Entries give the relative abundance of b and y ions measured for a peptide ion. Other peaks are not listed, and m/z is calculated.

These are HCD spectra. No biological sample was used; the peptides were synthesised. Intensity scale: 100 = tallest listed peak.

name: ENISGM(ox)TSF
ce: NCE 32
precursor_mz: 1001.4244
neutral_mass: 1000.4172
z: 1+
mz: [166.09, 244.09, 354.17, 357.18, 501.20, 648.27]
intensity: [18, 100, 26, 34, 26, 24]
ann: ["y1", "b2", "y3", "b3", "y4", "b6"]

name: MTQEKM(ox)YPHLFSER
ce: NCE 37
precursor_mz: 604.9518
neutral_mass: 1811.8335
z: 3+
mz: [175.12, 233.10, 304.16, 326.18, 361.15, 391.19, 394.71, 443.23, 490.20, 524.76, 538.26, 598.28, 651.35, 662.33, 726.85, 765.33, 788.40, 841.40, 885.46, 928.39, 1048.52, 1195.56]
intensity: [47, 12, 2, 4, 3, 19, 22, 27, 5, 6, 71, 7, 75, 8, 6, 2, 32, 2, 100, 2, 31, 6]
ann: ["y1", "b2", "y2", "y5²⁺", "b3", "y3", "y6²⁺", "y7²⁺", "b4", "y8²⁺", "y4", "y9²⁺", "y5", "y10²⁺", "y11²⁺", "b6", "y6", "y13²⁺", "y7", "b7", "y8", "y9"]

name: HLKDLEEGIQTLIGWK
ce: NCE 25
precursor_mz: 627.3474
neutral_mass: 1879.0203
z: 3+
mz: [147.11, 251.15, 333.19, 368.70, 390.21, 423.25, 433.22, 461.74, 494.27, 503.30, 518.28, 582.31, 616.38, 632.83, 689.37, 717.43, 736.40, 745.91, 815.45, 845.49, 865.44, 867.46, 871.99, 922.46, 958.57, 1015.59, 1035.55, 1144.64]
intensity: [17, 6, 5, 17, 42, 19, 33, 38, 3, 25, 67, 31, 22, 22, 19, 70, 21, 17, 15, 100, 13, 12, 4, 20, 6, 35, 16, 14]
ann: ["y1", "b2", "y2", "b6²⁺", "y3", "y7²⁺", "b7²⁺", "b8²⁺", "b4", "y4", "b9²⁺", "b10²⁺", "y5", "b11²⁺", "b12²⁺", "y6", "b6", "b13²⁺", "y14²⁺", "y7", "b7", "b15²⁺", "y15²⁺", "b8", "y8", "y9", "b9", "y10"]

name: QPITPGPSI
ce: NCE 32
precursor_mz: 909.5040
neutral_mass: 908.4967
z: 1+
mz: [219.13, 226.12, 316.19, 339.20, 373.21, 440.25, 470.26, 571.31, 778.41, 781.45]
intensity: [2, 3, 36, 6, 16, 5, 100, 19, 3, 1]
ann: ["y2", "b2", "y3", "b3", "y4", "b4", "y5", "y6", "b8", "y8"]

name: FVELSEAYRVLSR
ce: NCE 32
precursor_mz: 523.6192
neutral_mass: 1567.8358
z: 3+
mz: [175.12, 247.14, 262.15, 315.71, 375.24, 376.19, 397.24, 432.76, 474.30, 489.27, 497.28, 540.79, 597.34, 661.86, 711.39, 793.47, 1080.58]
intensity: [3, 9, 1, 1, 1, 2, 1, 4, 1, 1, 2, 14, 23, 100, 17, 1, 1]
ann: ["y1", "b2", "y2", "y5²⁺", "y3", "b3", "y6²⁺", "y7²⁺", "y4", "b4", "y8²⁺", "y9²⁺", "y10²⁺", "y11²⁺", "y12²⁺", "y6", "y9"]

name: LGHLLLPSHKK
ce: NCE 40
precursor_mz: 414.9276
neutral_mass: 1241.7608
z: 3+
mz: [147.11, 171.11, 275.21, 298.68, 308.17, 412.27, 421.26, 499.30, 534.34, 596.35, 647.42]
intensity: [19, 8, 18, 11, 100, 16, 54, 25, 32, 34, 3]
ann: ["y1", "b2", "y2", "y5²⁺", "b3", "y3", "b4", "y4", "b5", "y5", "b6"]

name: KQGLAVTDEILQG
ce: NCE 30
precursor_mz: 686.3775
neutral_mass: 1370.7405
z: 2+
mz: [204.10, 257.16, 314.18, 317.18, 407.23, 427.27, 430.27, 471.75, 498.30, 528.29, 584.83, 597.37, 698.42, 813.45, 942.49, 1055.57, 1168.66]
intensity: [57, 3, 1, 24, 4, 8, 1, 17, 13, 10, 2, 26, 9, 15, 74, 100, 44]
ann: ["y2", "b2", "b3", "y3", "b8²⁺", "b4", "y4", "b9²⁺", "b5", "b10²⁺", "b11²⁺", "b6", "b7", "b8", "b9", "b10", "b11"]

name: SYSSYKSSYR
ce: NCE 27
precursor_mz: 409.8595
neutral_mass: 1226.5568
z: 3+
mz: [175.12, 251.10, 320.67, 338.13, 338.18, 402.21, 425.21, 445.72, 489.24, 512.25, 570.77, 640.34, 803.40, 890.44, 977.47]
intensity: [4, 10, 6, 1, 2, 13, 6, 16, 100, 39, 15, 20, 9, 3, 1]
ann: ["y1", "b2", "y5²⁺", "b3", "y2", "y6²⁺", "y3", "y7²⁺", "y8²⁺", "y4", "y9²⁺", "y5", "y6", "y7", "y8"]

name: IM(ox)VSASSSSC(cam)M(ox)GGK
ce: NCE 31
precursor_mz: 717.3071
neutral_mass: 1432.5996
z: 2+
mz: [147.11, 261.13, 261.16, 360.20, 447.23, 568.22, 660.77, 742.29, 829.32, 916.35, 987.39, 1074.42, 1173.49]
intensity: [8, 100, 15, 32, 14, 9, 8, 19, 23, 51, 39, 71, 93]
ann: ["y1", "b2", "y3", "b3", "b4", "y5", "y13²⁺", "y7", "y8", "y9", "y10", "y11", "y12"]

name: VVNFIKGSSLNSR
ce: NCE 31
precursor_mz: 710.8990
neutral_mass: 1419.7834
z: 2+
mz: [175.12, 199.14, 262.15, 313.19, 376.19, 424.73, 460.26, 481.27, 489.28, 554.81, 573.34, 576.31, 611.83, 661.36, 663.34, 720.36, 758.46, 845.49, 848.46, 961.54, 1108.61, 1222.65]
intensity: [6, 15, 2, 46, 4, 9, 36, 4, 3, 12, 10, 6, 46, 18, 12, 100, 2, 1, 95, 37, 13, 16]
ann: ["y1", "b2", "y2", "b3", "y3", "y8²⁺", "b4", "y9²⁺", "y4", "y10²⁺", "b5", "y5", "y11²⁺", "y12²⁺", "y6", "y7", "b7", "b8", "y8", "y9", "y10", "y11"]

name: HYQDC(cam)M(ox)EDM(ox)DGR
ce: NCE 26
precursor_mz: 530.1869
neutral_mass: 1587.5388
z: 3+
mz: [232.14, 301.13, 305.12, 347.17, 352.63, 429.19, 494.20, 544.22, 609.23, 704.25, 738.27, 885.31]
intensity: [50, 33, 18, 30, 26, 28, 65, 99, 93, 81, 100, 25]
ann: ["y2", "b2", "y5²⁺", "y3", "b5²⁺", "b3", "y4", "b4", "y5", "b5", "y6", "y7"]

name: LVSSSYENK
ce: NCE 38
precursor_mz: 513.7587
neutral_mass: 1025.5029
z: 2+
mz: [147.11, 213.16, 261.16, 300.19, 390.20, 553.26, 640.29, 727.33, 814.36, 913.43]
intensity: [33, 49, 75, 3, 27, 24, 25, 19, 100, 12]
ann: ["y1", "b2", "y2", "b3", "y3", "y4", "y5", "y6", "y7", "y8"]

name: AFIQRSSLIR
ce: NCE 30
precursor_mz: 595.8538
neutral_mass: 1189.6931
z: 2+
mz: [175.12, 219.11, 288.20, 332.20, 401.29, 486.80, 575.35, 616.36, 790.42, 903.50, 1016.59]
intensity: [100, 39, 5, 6, 3, 6, 42, 6, 5, 45, 74]
ann: ["y1", "b2", "y2", "b3", "y3", "y8²⁺", "y5", "b5", "b7", "b8", "b9"]

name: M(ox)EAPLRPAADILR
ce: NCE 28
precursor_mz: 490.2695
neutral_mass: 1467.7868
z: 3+
mz: [175.12, 277.09, 288.20, 348.12, 357.68, 378.22, 401.29, 441.73, 456.27, 512.82, 516.31, 534.76, 558.26, 561.34, 587.35, 596.86, 658.39, 661.38, 714.36, 755.44, 882.45]
intensity: [3, 12, 1, 12, 1, 1, 6, 1, 3, 3, 1, 1, 1, 100, 1, 60, 1, 16, 1, 4, 1]
ann: ["y1", "b2", "y2", "b3", "b6²⁺", "y7²⁺", "y3", "b8²⁺", "y8²⁺", "y9²⁺", "y4", "b10²⁺", "b5", "y10²⁺", "y5", "y11²⁺", "y6", "y12²⁺", "b6", "y7", "b8"]